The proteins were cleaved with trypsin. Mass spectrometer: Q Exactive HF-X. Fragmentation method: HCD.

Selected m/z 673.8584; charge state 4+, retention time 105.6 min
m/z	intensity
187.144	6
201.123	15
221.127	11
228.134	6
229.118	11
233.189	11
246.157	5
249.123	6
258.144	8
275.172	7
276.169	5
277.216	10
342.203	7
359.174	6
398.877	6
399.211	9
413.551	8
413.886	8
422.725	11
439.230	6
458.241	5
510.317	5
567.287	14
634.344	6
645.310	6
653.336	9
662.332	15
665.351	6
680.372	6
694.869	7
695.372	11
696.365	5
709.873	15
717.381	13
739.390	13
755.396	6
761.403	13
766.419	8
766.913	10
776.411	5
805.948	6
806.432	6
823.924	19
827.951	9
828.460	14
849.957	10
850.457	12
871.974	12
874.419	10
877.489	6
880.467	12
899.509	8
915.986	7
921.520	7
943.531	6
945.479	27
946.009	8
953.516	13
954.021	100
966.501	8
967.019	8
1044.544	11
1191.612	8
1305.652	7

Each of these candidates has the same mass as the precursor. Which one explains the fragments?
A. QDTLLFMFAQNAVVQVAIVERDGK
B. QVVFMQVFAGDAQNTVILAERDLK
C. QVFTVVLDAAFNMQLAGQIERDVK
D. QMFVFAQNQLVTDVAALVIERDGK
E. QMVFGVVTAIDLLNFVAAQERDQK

E.

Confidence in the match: 99%
Identified fragments: [(945.479, "y8"), (823.924, "y14^2"), (709.873, "y12^2"), (662.332, "b6"), (761.403, "b7"), (880.467, "y15^2"), (1044.544, "y9"), (653.336, "y11^2"), (966.501, "y17^2"), (766.419, "y13^2"), (258.144, "y2-NH3"), (1191.612, "y10"), (342.203, "internal IDL"), (1305.652, "y11"), (275.172, "y2"), (915.986, "y16^2"), (359.174, "b3"), (645.310, "b6-NH3")]